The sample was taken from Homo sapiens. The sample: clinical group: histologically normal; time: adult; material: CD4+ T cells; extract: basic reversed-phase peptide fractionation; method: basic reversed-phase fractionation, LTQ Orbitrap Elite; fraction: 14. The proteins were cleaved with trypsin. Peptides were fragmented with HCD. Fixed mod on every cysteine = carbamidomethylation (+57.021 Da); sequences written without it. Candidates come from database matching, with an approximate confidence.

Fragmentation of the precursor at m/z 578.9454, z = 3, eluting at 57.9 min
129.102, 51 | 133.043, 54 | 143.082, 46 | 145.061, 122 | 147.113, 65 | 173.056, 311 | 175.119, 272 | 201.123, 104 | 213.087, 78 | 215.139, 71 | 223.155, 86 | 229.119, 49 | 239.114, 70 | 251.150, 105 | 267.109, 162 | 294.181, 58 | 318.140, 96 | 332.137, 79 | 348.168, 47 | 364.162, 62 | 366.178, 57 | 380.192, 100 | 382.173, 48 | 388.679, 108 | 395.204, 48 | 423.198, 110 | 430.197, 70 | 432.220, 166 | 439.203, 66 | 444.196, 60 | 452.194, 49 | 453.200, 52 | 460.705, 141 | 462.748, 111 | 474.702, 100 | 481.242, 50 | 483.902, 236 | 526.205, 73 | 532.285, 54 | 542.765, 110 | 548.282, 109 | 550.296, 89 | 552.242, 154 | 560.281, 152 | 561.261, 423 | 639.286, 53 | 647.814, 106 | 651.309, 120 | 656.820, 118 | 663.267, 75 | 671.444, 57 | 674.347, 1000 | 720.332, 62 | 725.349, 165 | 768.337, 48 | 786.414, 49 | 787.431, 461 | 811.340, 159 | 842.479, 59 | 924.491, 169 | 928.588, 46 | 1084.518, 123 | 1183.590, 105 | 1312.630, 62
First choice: (carb)-ELHEVCHLLEQER, confident
Formula: C72H115N23O25S
Calculated monoisotopic mass: 1733.8155 Da
Error: -0.7 ppm
Matched intensity: 73%
Bond coverage: 11 of 12
Organism: Homo sapiens
Neutral mass: 1733.814 Da
Interpreted peaks:
175.119: y1+
432.220: y3+
561.261: y4+
674.347: y5+
787.431: y6+
924.491: y7+
462.748: y7++
1084.518: y8+
542.765: y8++
1183.590: y9+
1312.630: y10+
656.820: y10++
725.349: y11++
483.902: y11+++
173.056: b1+
423.198: b3+
552.242: b4+
651.309: b5+
811.340: b6+
474.702: b7++
647.814: y10-H2O++
145.061: a1+
395.204: a3+
201.123: int EV-CO
223.155: int LH-CO
229.119: int EV
239.114: int HE-CO
251.150: int LH
267.109: int HE
348.168: int HEV-H2O
366.178: int HEV
380.192: int LHE
526.205: int HEVC
133.043: Imm-C(cam)